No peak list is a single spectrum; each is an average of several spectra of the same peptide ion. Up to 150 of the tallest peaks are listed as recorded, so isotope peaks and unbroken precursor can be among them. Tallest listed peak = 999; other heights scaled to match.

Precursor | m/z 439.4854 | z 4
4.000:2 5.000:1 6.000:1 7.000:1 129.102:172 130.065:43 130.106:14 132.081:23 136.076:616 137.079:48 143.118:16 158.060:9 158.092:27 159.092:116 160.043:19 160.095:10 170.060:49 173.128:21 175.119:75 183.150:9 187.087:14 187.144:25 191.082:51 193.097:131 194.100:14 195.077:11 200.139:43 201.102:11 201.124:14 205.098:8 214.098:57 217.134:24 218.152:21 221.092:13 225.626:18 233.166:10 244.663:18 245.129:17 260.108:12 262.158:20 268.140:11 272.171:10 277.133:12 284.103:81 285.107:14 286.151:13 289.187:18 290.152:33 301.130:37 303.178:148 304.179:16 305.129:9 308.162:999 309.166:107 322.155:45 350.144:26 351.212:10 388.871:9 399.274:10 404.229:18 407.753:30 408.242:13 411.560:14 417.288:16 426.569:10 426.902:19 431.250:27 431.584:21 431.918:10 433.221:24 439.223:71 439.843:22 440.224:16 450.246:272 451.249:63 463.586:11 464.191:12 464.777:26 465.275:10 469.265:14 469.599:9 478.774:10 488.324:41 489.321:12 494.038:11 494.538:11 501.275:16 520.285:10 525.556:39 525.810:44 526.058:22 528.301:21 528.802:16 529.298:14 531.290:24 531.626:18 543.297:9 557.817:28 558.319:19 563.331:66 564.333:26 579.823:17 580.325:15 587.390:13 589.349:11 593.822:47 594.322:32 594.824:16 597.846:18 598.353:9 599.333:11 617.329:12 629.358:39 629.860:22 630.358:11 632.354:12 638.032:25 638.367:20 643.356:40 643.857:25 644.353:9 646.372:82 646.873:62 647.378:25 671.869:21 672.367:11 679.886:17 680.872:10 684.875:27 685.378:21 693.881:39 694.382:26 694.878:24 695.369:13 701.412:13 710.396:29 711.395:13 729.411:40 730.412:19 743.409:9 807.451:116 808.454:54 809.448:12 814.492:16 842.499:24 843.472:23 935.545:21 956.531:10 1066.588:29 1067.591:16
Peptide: YWNPKMKPFIFGAR
Certainty: 0.99
PTMs: none; Elemental formula: C86H123N21O17S; Backbone bonds with an ion: 12 of 13
Matched peaks: 136.08 [imm. Y], 137.08 [imm. Y 13C], 158.09 [y1-NH3], 159.09 [imm. W], 160.10 [imm. W 13C], 175.12 [y1], 225.63 [y4 2+], 286.15 [y3-NH3], 303.18 [y3], 304.18 [y3 13C], 322.16 [a2], 404.23 [y7 2+], 431.25 [y11 3+], 431.58 [y11 3+ 13C], 431.92 [y11 3+ 13C2], 433.22 [y4-NH3], 450.25 [y4], 451.25 [y4 13C], 464.19 [b3], 469.27 [y12 3+], 469.60 [y12 3+ 13C], 531.29 [y13 3+], 531.63 [y13 3+ 13C], 563.33 [y5], 564.33 [y5 13C], 597.85 [y10 2+], 598.35 [y10 2+ 13C], 646.37 [y11 2+], 646.87 [y11 2+ 13C], 647.38 [y11 2+ 13C2], 710.40 [y6], 711.40 [y6 13C], 729.41 [internal-PKMKPF], 730.41 [internal-PKMKPF 13C], 807.45 [y7], 808.45 [y7 13C], 809.45 [y7 13C2], 935.55 [y8], 1066.59 [y9], 1067.59 [y9 13C]

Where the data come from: The sample is from Escherichia coli. How were the ions fragmented? By HCD.